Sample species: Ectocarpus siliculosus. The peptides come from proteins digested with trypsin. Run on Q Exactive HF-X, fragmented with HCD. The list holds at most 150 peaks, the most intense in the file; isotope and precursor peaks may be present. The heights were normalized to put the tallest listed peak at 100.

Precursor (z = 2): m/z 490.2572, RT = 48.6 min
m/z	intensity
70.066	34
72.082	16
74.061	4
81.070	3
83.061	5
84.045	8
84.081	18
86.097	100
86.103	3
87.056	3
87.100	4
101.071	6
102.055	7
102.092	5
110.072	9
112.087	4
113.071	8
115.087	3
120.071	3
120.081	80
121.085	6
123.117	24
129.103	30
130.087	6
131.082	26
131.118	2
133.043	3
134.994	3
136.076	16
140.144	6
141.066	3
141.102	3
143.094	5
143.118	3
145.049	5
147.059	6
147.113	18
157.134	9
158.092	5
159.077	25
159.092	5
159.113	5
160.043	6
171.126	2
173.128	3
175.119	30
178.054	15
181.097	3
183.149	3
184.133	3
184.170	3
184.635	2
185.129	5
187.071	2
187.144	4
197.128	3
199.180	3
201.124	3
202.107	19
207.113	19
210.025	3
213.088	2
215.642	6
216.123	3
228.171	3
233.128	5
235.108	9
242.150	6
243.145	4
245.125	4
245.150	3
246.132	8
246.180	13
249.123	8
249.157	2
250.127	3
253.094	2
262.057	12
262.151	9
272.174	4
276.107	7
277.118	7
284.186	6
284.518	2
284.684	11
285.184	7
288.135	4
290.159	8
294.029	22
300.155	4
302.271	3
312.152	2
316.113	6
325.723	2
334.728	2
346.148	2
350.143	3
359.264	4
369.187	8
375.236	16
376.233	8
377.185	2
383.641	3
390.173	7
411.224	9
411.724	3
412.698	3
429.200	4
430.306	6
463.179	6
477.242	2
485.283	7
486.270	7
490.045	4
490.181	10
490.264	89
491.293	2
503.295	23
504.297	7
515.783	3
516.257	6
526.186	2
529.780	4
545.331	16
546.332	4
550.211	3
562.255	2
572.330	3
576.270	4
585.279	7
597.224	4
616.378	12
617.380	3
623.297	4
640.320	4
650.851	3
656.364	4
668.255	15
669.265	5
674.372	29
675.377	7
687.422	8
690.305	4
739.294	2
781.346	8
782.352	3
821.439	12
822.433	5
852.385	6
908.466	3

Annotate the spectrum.
72.08 = imm V, 84.05 = imm E-H2O, 84.08 = imm K-NH3, 86.10 = imm L/I, 87.10 = imm L/I 13C, 102.06 = imm E, 120.08 = imm F, 121.09 = imm F 13C, 129.10 = y1-H2O, 130.09 = y1-NH3, 131.08 = a2, 141.07 = b2-H2O, 147.11 = y1, 159.08 = b2, 228.17 = y2-H2O, 246.18 = y2, 288.14 = b3-H2O, 300.16 = int. DAI, 316.11 = int. EDA, 359.26 = y3, 411.22 = y7^2, 411.72 = y7^2 13C, 429.20 = int. EDAI, 430.31 = y4, 545.33 = y5, 546.33 = y5 13C, 550.21 = b5, 656.36 = y6-H2O, 674.37 = y6, 675.38 = y6 13C, 821.44 = y7, 908.47 = y8

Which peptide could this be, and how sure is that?
ASFEDAIVK, firm, 99%
Looks chimeric with: GTDHDAALALQLSR [z=3] - 175.12 = y1, 262.15 = y2, 375.24 = y3, 503.30 = y4, 526.19 = b5, 597.22 = b6, 616.38 = y5, 781.35 = b8, 852.39 = b9